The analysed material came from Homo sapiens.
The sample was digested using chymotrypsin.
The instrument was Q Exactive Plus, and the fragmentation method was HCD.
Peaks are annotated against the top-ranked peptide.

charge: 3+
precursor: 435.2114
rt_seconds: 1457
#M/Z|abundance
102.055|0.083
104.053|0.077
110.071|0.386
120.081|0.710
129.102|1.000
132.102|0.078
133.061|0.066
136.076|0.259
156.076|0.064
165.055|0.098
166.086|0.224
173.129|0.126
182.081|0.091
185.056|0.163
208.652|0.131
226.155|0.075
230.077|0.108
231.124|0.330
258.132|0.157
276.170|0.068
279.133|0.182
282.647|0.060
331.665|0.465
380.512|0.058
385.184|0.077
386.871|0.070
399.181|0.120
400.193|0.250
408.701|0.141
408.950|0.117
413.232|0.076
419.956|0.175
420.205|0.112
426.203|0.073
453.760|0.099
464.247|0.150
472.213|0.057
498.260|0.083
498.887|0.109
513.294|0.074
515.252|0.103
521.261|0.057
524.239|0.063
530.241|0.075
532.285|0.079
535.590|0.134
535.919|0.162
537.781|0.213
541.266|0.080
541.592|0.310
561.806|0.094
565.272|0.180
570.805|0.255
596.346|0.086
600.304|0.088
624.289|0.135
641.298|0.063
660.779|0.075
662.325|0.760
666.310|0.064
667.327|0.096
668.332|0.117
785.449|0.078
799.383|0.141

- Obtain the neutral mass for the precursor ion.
  1302.612 Da, the result of (m/z minus 1.00728) times 3.

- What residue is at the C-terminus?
  It is phenylalanine (F).

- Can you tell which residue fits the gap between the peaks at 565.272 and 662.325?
  The match is proline (P): gap 97.053, residue mass 97.053.

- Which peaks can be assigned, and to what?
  [(110.071, "H immonium"), (120.081, "F immonium"), (166.086, "y1"), (230.077, "b2"), (331.665, "y5++"), (400.193, "y6++"), (413.232, "int. FKH"), (464.247, "y7++"), (537.781, "y8++"), (565.272, "y4"), (624.289, "b5-H2O"), (662.325, "y5"), (799.383, "y6")]

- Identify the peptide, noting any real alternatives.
  #1 DNFKHPQRDF (confidence 99%)

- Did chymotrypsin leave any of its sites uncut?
  1 left uncut: after F3.

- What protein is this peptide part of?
  RNA-binding protein 12B (RBM12B, Q8IXT5), residues 538 to 547.

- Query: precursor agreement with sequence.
  Theory gives m/z 435.2108; the error is then +1.4 ppm.

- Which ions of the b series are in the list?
  b2.